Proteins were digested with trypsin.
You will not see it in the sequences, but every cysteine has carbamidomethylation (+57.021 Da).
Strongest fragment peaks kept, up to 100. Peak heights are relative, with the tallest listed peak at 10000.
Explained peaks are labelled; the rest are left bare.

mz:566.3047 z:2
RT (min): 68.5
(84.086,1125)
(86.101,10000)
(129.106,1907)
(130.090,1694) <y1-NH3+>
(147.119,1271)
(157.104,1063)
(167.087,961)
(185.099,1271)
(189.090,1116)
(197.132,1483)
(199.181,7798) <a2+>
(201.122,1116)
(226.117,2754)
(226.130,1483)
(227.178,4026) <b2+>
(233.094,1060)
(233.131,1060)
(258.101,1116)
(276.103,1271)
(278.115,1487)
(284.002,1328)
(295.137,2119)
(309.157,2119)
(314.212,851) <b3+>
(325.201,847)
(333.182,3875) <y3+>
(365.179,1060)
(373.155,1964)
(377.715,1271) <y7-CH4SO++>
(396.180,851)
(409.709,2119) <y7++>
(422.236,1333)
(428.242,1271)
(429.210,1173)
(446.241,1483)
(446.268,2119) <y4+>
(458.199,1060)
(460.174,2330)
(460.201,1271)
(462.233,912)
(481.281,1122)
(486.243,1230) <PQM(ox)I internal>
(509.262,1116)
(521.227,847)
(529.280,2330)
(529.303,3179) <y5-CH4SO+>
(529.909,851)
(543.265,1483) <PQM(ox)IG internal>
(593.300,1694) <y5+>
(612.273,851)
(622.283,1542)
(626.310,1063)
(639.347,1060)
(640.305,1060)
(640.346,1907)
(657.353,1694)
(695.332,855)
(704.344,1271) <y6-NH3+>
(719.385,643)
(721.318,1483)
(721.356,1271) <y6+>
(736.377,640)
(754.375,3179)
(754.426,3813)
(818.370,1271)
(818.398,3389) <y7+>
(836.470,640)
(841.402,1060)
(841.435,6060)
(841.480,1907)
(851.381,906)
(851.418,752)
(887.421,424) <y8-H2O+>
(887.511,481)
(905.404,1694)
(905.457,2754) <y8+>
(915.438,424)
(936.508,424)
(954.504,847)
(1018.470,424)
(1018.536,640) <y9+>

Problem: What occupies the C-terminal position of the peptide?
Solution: Lysine, symbol K.

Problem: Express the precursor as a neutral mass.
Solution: The expression (m/z − 1.00728) × 2 evaluates to 1130.595 Da.

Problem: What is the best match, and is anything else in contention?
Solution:
* ILSPQM(ox)IGEK, very high, 99%

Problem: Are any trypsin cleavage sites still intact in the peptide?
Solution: None present.